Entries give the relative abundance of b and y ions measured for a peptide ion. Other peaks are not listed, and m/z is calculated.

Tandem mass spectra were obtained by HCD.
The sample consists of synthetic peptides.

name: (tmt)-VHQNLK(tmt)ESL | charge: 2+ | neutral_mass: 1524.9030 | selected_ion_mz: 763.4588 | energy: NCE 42
110.071|380 = imm(H), 329.239|999 = b1, 466.298|519 = b2, 589.874|140 = b6(2+), 594.356|360 = b3, 654.395|60 = b7(2+), 705.434|370 = y4, 708.399|390 = b4, 818.518|190 = y5, 821.483|180 = b5,
932.561|410 = y6, 1060.620|200 = y7, 1197.679|210 = y8
//

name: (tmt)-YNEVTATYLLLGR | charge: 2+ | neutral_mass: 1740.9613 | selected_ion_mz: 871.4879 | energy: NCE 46
175.119|629 = y1, 232.140|210 = y2, 345.224|160 = y3, 393.234|410 = b1, 458.309|140 = y4, 507.276|440 = b2, 571.393|90 = y5, 636.319|999 = b3, 734.456|60 = y6, 735.387|539 = b4,
835.504|50 = y7, 836.435|400 = b5, 906.541|70 = y8, 907.472|310 = b6, 1007.588|70 = y9, 1008.520|250 = b7, 1106.657|50 = y10, 1171.583|40 = b8, 1235.699|20 = y11, 1284.667|10 = b9,
1349.742|30 = y12
//

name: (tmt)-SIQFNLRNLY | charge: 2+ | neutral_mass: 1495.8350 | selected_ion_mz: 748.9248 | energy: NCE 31
182.081|68 = y1, 295.165|114 = y2, 317.202|590 = b1, 430.286|409 = b2, 544.824|863 = b7(2+), 558.345|726 = b3, 565.309|159 = y4, 601.846|726 = b8(2+), 658.388|999 = b9(2+), 678.393|159 = y5,
705.413|454 = b4, 792.436|227 = y6, 819.456|704 = b5, 932.540|386 = b6, 939.505|454 = y7, 1067.563|613 = y8, 1088.641|23 = b7, 1180.647|522 = y9
//

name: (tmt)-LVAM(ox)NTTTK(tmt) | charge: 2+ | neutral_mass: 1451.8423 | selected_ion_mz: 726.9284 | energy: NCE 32
343.254|999 = b1, 376.276|523 = y1, 442.323|809 = b2, 477.323|285 = y2, 513.360|523 = b3, 578.371|285 = y3, 660.395|190 = b4, 679.419|238 = y4, 793.462|285 = y5, 875.486|95 = b6,
940.497|143 = y6, 976.534|95 = b7, 1011.534|285 = y7, 1110.603|285 = y8
//

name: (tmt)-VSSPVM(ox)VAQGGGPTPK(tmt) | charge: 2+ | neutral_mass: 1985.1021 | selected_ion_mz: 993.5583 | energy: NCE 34
329.239|350 = b1, 376.276|70 = y1, 416.271|220 = b2, 473.328|999 = y2, 503.303|380 = b3, 574.376|10 = y3, 671.429|330 = y4, 699.424|190 = b5, 728.450|130 = y5, 742.411|10 = y13(2+),
785.472|90 = y6, 842.493|240 = y7, 846.459|80 = b6, 945.528|70 = b7, 970.552|90 = y8, 1016.565|50 = b8, 1041.589|150 = y9, 1140.657|40 = y10, 1144.623|30 = b9, 1258.666|10 = b11,
1287.693|10 = y11, 1315.688|20 = b12, 1483.814|10 = y13, 1513.788|10 = b14
//

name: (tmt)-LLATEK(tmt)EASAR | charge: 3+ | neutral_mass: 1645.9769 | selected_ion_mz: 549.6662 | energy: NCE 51
175.119|999 = y1, 246.156|130 = y2, 333.188|120 = y3, 343.254|829 = b1, 404.225|410 = y4, 456.338|539 = b2, 527.375|420 = b3, 533.268|110 = y5, 557.865|40 = b6(2+), 596.330|30 = y9(2+),
622.387|40 = b7(2+), 628.423|140 = b4, 757.466|110 = b5, 1120.616|40 = y8, 1304.737|30 = y10
//

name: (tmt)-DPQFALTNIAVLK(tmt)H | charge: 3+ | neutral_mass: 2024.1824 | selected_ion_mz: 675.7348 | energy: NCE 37
156.077|689 = y1, 257.171|90 = y2(2+), 313.713|160 = y3(2+), 345.197|50 = b1, 363.247|150 = y4(2+), 398.766|160 = y5(2+), 455.308|60 = y6(2+), 512.329|70 = y7(2+), 513.335|659 = y2, 562.853|40 = y8(2+),
619.395|20 = y9(2+), 626.419|579 = y3, 717.377|539 = b4, 725.487|460 = y4, 788.414|999 = b5, 796.524|719 = y5, 901.498|300 = b6, 909.608|110 = y6, 935.564|80 = b13(2+), 1002.546|100 = b7,
1023.651|120 = y7, 1116.589|240 = b8, 1124.699|90 = y8, 1229.673|30 = b9, 1300.710|50 = b10, 1399.778|20 = b11
//

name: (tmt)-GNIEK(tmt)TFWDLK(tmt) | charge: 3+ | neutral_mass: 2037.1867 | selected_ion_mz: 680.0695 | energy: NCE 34
376.276|400 = y1, 489.360|999 = y2, 500.813|200 = b5(2+), 551.337|400 = b6(2+), 604.387|200 = y3, 624.871|400 = b7(2+), 698.424|200 = y7(2+), 775.424|799 = b9(2+), 790.466|200 = y4
//

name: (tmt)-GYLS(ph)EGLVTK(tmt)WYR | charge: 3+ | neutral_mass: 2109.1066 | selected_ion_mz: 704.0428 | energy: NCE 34
175.119|539 = y1, 287.192|80 = b1, 338.182|80 = y2, 441.263|80 = y4(2+), 450.255|130 = b2, 491.787|220 = y5(2+), 524.262|140 = y3, 541.321|250 = y6(2+), 563.339|110 = b3, 597.863|90 = y7(2+),
626.374|999 = y8(2+), 690.896|679 = y9(2+), 793.933|30 = b10(2+), 881.519|30 = y4, 916.401|30 = b6, 968.505|30 = b12(2+), 982.567|70 = y5, 1029.486|40 = b7, 1081.636|40 = y6
//

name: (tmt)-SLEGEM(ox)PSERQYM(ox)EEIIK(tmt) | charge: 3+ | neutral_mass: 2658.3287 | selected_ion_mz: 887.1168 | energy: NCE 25
317.202|400 = b1, 376.276|799 = y1, 430.286|200 = b2, 489.360|400 = y2, 559.329|599 = b3, 602.444|400 = y3, 681.332|400 = b10(2+), 727.897|599 = y9(2+), 731.486|400 = y4, 745.393|799 = b5,
792.419|200 = y10(2+), 884.461|599 = y12(2+), 892.428|400 = b6, 957.979|999 = y13(2+), 964.932|599 = b14(2+), 1029.453|599 = b15(2+), 1051.011|999 = y15(2+), 1085.995|400 = b16(2+), 1115.532|200 = y16(2+), 1142.537|599 = b17(2+),
1172.074|400 = y17(2+), 1205.556|200 = b9
//

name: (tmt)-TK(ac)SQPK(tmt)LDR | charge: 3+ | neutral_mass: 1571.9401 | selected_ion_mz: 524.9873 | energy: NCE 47
175.119|999 = y1, 294.681|50 = b3(2+), 331.218|150 = b1, 403.230|40 = y3, 429.274|90 = y5(2+), 501.323|360 = b2, 585.866|100 = b6(2+), 588.355|220 = b3, 621.872|80 = y8(2+), 716.414|220 = b4,
813.467|60 = b5, 857.541|120 = y5, 1072.631|70 = y7
//

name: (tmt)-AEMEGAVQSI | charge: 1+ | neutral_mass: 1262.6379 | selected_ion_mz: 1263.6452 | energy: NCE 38
132.102|20 = y1, 219.134|10 = y2, 301.207|370 = b1, 347.193|10 = y3, 430.250|999 = b2, 561.290|440 = b3, 690.333|539 = b4, 703.362|20 = y7, 747.354|969 = b5, 818.392|909 = b6,
917.460|220 = b7, 1045.519|90 = b8, 1132.551|20 = b9
//